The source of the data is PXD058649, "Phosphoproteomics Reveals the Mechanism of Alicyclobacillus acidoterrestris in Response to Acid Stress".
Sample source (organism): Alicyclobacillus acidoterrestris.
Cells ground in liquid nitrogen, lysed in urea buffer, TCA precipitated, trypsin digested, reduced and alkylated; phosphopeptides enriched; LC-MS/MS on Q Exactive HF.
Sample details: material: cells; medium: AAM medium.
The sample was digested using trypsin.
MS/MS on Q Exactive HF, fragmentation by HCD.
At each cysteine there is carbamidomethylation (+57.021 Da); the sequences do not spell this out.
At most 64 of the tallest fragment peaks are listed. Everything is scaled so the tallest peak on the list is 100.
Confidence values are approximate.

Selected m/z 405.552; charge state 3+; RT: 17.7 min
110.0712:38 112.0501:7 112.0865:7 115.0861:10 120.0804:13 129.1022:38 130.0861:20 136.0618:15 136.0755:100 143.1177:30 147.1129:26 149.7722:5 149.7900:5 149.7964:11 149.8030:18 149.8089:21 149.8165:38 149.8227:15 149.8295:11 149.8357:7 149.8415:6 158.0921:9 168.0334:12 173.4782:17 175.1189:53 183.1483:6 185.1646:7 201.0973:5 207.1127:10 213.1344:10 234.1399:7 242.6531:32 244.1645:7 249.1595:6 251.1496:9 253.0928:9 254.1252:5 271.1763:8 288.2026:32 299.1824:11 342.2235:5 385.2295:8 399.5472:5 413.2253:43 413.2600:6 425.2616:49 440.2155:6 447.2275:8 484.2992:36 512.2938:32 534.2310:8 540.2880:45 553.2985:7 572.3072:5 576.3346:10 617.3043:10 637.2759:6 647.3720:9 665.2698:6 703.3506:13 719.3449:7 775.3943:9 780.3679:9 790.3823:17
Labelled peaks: 175.12 y1, 288.20 y2, 425.26 y3, 213.13 y3 2+, 540.29 y4, 703.35 y5, 572.31 y9 2+, 299.18 b3, 413.23 b4, 512.29 b5, 790.38 b7, 158.09 y1-NH3, 271.18 y2-NH3, 115.09 a2, 385.23 a4, 484.30 a5, 399.55 prec-H2O 3+, 251.15 internal HL, 253.09 internal DH, 110.07 imm(H), 112.09 imm(R-NH3), 136.08 imm(Y)
First choice: AARNVYDHLR (confidence 0.99)
Modifications: none | Calculated monoisotopic mass: 1213.6316 Da | Matched intensity: 52% | Bonds covered: 8 of 9 | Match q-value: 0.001 | Source protein: Uncharacterized protein (K1I37_11945, T0BXR4) | Location: 16-25 | Species: Alicyclobacillus acidoterrestris | Residues whose order the peaks leave open: A2-R3